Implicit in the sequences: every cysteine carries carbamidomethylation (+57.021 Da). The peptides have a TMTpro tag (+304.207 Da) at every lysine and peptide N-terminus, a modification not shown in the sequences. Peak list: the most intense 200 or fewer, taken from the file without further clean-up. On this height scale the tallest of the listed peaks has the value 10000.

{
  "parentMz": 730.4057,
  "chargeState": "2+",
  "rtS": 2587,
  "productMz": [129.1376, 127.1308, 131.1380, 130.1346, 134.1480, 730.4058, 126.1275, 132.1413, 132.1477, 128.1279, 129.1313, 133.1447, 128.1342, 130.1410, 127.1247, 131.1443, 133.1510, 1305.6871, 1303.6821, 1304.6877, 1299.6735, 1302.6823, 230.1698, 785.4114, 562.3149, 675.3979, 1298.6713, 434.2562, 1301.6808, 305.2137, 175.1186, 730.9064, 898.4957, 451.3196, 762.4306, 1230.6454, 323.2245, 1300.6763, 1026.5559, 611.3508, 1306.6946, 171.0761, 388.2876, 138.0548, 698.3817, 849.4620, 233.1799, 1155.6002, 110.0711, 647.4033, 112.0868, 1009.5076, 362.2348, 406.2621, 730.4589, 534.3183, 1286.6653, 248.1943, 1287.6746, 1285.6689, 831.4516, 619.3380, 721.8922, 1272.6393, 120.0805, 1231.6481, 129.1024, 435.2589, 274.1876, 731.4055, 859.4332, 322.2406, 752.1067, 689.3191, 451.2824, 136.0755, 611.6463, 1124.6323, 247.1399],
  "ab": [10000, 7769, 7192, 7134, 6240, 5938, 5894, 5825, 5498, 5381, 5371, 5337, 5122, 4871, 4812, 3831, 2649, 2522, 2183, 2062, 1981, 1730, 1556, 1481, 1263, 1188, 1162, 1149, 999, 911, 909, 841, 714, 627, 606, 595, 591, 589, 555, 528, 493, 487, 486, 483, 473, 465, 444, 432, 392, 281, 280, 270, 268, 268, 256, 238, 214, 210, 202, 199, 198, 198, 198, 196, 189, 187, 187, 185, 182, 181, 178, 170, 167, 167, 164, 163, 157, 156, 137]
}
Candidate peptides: {"EQLSSCK": "99%"}
Modified residues: only the fixed ones | Theoretical neutral mass: 1458.7998 Da | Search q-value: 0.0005 | Organism: Homo sapiens | Order taken from the database: none
Assigned peaks: 129.1376 -> reporter | 127.1308 -> reporter | 131.1380 -> reporter | 130.1346 -> reporter | 134.1480 -> reporter | 730.4058 -> precursor++ | 126.1275 -> reporter | 132.1413 -> reporter | 132.1477 -> reporter | 128.1279 -> reporter | 129.1313 -> reporter | 133.1447 -> reporter | 128.1342 -> reporter | 130.1410 -> reporter | 127.1247 -> reporter | 131.1443 -> reporter | 133.1510 -> reporter | 785.4114 -> y4 | 562.3149 -> b2 | 675.3979 -> b3 | 434.2562 -> b1 | 305.2137 -> tag ion | 730.9064 -> precursor++ isotope | 898.4957 -> y5 | 451.3196 -> y1 | 762.4306 -> b4 | 1026.5559 -> y6 | 611.3508 -> y2 | 698.3817 -> y3 | 849.4620 -> b5 | 647.4033 -> a3 | 406.2621 -> a1 | 534.3183 -> a2 | 831.4516 -> b5-H2O | 721.8922 -> precursor-NH3++ | 435.2589 -> b1 isotope | 731.4055 -> precursor++ 2nd isotope

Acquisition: Sample source (organism): Homo sapiens. Proteolytic enzyme: trypsin. How were the spectra acquired? On Orbitrap Exploris 480, using HCD.